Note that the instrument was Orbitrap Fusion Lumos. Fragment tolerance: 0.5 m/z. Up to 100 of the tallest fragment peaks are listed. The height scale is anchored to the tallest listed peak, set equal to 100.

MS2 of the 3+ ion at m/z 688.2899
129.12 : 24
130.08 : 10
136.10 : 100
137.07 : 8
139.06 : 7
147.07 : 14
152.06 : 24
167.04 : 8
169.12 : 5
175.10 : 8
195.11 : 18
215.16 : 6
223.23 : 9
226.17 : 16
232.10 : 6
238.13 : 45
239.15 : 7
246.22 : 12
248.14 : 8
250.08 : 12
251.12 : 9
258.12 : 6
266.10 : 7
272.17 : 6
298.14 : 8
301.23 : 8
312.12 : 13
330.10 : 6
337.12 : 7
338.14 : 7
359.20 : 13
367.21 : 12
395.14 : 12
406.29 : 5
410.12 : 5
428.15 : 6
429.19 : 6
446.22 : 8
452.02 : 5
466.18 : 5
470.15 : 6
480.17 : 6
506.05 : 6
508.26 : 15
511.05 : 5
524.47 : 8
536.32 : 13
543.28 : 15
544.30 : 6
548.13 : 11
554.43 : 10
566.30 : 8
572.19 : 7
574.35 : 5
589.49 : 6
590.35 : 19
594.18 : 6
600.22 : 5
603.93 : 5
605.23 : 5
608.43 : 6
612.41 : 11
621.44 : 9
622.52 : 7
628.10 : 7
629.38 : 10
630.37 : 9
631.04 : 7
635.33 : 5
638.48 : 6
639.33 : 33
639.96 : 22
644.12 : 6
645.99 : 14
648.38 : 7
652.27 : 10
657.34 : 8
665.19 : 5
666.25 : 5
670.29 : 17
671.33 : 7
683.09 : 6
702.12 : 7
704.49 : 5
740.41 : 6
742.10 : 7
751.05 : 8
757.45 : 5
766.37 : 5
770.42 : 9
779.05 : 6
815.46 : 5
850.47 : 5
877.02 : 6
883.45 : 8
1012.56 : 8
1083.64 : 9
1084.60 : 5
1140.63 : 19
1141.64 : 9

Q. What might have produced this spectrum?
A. S[Phospho]PAEPKS[Phospho]PAEAKS[Phospho]PAEVK (99%)

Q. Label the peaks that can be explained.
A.
129.12 → y1-H2O
147.07 → y1
167.04 → b2-H3PO4
238.13 → b3-H3PO4
246.22 → y2
367.21 → b4-H3PO4
446.22 → y4
543.28 → y5
544.30 → y5 isotope
612.41 → y6-H3PO4
638.48 → y12-H3PO4 2+
639.96 → b17 3+
740.41 → y7-H3PO4
815.46 → y15-H3PO4 2+

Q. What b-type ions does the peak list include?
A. b17.